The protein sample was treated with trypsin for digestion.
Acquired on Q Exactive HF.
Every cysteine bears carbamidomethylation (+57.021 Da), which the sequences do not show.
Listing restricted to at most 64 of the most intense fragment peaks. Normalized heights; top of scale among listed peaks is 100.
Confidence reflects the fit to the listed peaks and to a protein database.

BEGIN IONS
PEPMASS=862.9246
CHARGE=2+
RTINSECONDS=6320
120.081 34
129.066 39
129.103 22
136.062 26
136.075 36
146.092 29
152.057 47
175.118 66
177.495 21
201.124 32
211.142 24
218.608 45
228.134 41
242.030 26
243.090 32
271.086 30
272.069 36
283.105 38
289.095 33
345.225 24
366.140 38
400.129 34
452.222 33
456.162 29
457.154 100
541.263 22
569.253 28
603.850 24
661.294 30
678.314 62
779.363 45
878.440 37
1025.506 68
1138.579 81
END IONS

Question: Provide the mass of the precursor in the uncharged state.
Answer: 1723.835 Da = 2 × (m/z − 1.00728).

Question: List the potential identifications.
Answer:
1. QCQGIIFVTPEYNR (high, 99%)

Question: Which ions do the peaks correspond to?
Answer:
imm. F	120.081
imm. Y	136.075
y1	175.118
int(VT)	201.124
b2-H2O	271.086
b2-NH3	272.069
b2	289.095
b3-NH3	400.129
y3	452.222
b4-H2O	456.162
b4-NH3	457.154
b5-H2O	569.253
y5-NH3	661.294
y5	678.314
y6	779.363
y7	878.440
y8	1025.506
y9	1138.579

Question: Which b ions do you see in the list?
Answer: b2.

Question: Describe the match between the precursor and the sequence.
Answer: Calculated m/z: 862.9249; error: -0.3 ppm.